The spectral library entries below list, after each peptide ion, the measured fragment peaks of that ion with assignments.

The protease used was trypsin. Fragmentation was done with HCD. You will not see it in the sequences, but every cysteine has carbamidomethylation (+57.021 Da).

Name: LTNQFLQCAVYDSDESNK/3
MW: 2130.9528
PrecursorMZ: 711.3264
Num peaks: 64
147.1129 70 y1
157.1336 26
158.0918 22
159.0912 55
169.0975 26
169.1331 24
173.1287 27
175.0863 25
175.1189 97
181.0610 28
183.1126 29
183.1490 33
185.1283 30
186.1234 24
187.0708 21
187.1440 28 a2
197.1284 28 b2-18
198.0872 38
199.0711 34
199.1067 20
201.1234 61
202.0831 22
203.0658 24
204.0808 22
209.0910 24
211.1434 21
212.1027 32
215.1390 46 b2
216.0977 36
217.0803 28
226.0829 22
226.1186 59
227.1022 32
228.1335 26
229.1174 79
232.0749 21
234.1237 46
240.1339 22
242.1495 30
243.1112 47
244.1291 32 y2-17
245.0751 29
251.1017 22
254.1490 21
261.1565 51 y2
265.1175 27
279.0977 26
286.1400 26
288.2028 100
300.1543 23
311.1716 22 b3-18
313.1143 42
332.1072 24 internal SDE
344.1575 22 internal TNQ
348.1881 56 y3
384.1886 21
457.2411 21 b4
472.2505 28
477.2272 27 y4
604.3082 38 b5
679.2916 34 y6
794.3087 34 y7
957.3745 44 y8
1056.4498 21 y9
Chance of being right: 99%

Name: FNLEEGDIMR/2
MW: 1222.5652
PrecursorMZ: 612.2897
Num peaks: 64
86.0970 19 immonium L/I
87.0560 2 immonium N
88.0397 2 immonium D
96.9506 1
101.0714 2
102.0552 3 immonium E
103.0544 3
104.0530 1 immonium M
112.0873 2 immonium R-17
116.0708 2
120.0810 100 immonium F
157.0618 1
158.0922 3 y1-17
165.1024 2
174.0700 2
175.0867 3
175.1191 19 y1
183.1128 2
186.0910 2
200.1394 6 internal NL-28
203.0824 1
215.1385 4 internal LE-28
217.0972 23
217.1366 2
228.0658 2
228.1338 2 internal NL
234.1238 7 a2
241.0824 2
243.1332 3 internal LE
245.0922 14 b2-17
245.1289 3
262.1186 32 b2
284.0863 2 internal EGD-18
286.1390 3 internal GDI
289.1329 7 y2-17
294.1814 1
302.0984 4 internal EGD
306.1595 4 y2
313.1543 1
330.1810 9
358.1772 2 b3-17
369.1773 2
375.2024 2 b3
387.1881 1
397.1717 1
402.2161 1 y3-17
413.1314 2
419.2435 21 y3
431.1410 2 internal EEGD
459.2230 2
526.2130 1
534.2706 2 y4
544.2254 1
591.2917 12 y5
702.3266 2 y6-18
703.3179 1
720.3340 16 y6
831.3649 4 y7-18
832.3569 1 y7-17
849.3764 13 y7
962.4606 11 y8
964.4486 2
1059.4696 1 y9-17
1076.5115 3 y9
Chance of being right: 99%